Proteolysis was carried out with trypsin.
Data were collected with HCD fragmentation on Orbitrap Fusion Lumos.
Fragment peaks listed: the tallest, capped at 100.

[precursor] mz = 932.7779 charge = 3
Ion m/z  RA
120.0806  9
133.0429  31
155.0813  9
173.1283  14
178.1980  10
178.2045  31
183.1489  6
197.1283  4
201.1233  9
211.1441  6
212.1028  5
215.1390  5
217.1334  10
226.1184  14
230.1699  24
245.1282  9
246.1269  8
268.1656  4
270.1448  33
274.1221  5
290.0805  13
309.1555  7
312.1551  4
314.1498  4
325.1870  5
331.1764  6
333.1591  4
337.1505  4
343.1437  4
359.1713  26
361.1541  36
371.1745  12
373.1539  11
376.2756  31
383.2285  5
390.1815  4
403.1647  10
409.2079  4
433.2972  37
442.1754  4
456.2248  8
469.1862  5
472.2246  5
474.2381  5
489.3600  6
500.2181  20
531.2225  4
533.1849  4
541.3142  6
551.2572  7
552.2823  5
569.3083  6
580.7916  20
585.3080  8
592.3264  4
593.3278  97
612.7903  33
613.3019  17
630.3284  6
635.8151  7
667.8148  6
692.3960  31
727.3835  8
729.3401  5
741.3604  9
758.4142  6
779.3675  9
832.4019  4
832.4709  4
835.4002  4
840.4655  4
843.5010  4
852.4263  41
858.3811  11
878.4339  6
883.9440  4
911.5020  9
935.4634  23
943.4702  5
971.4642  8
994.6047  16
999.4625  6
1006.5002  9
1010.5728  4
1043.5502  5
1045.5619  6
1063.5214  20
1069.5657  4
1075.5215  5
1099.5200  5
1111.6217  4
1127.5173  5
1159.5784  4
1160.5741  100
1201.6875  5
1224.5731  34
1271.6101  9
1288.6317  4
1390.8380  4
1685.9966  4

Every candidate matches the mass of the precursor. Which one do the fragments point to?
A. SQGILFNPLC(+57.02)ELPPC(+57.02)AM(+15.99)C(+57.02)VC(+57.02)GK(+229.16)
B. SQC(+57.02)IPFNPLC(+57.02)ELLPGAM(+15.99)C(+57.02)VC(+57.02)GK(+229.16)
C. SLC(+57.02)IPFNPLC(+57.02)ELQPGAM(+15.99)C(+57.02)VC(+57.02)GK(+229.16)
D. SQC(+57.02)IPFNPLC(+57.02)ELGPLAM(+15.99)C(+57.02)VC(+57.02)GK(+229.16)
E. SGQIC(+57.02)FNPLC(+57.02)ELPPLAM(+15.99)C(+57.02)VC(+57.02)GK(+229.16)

Result: C, SLC(+57.02)IPFNPLC(+57.02)ELQPGAM(+15.99)C(+57.02)VC(+57.02)GK(+229.16).

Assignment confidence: 0.99
Identified fragments: immonium F (120.0806); immonium C(cam) (133.0429); a2 (173.1283); b2 (201.1233); int(PGA) (226.1184); whole tag (230.1699); int(NPL) (325.1870); a3 (333.1591); b3-18 (343.1437); int(PFN) (359.1713); b3 (361.1541); int(C(+57.02)IP) (371.1745); int(PGAM(+15.99)) (373.1539); y1 (376.2756); int(LC(+57.02)E) (403.1647); y2 (433.2972); b4-18 (456.2248); b4 (474.2381); int(PLC(+57.02)E) (500.2181); int(C(+57.02)ELQ) (531.2225); int(PGAM(+15.99)C(+57.02)) (533.1849); int(PFNPL) (569.3083); y9-64(2+) (580.7916); y3 (593.3278); y9(2+) (612.7903); int(PLC(+57.02)EL) (613.3019); y4 (692.3960); int(PFNPLC(+57.02)) (729.3401); int(PLC(+57.02)ELQ) (741.3604); b7 (832.4019); y5-17 (835.4002); y5 (852.4263); y6-64 (935.4634); y6 (999.4625); y7-64 (1006.5002); y8-64 (1063.5214); y8 (1127.5173); y9-64 (1160.5741); y9 (1224.5731); y10-64 (1288.6317)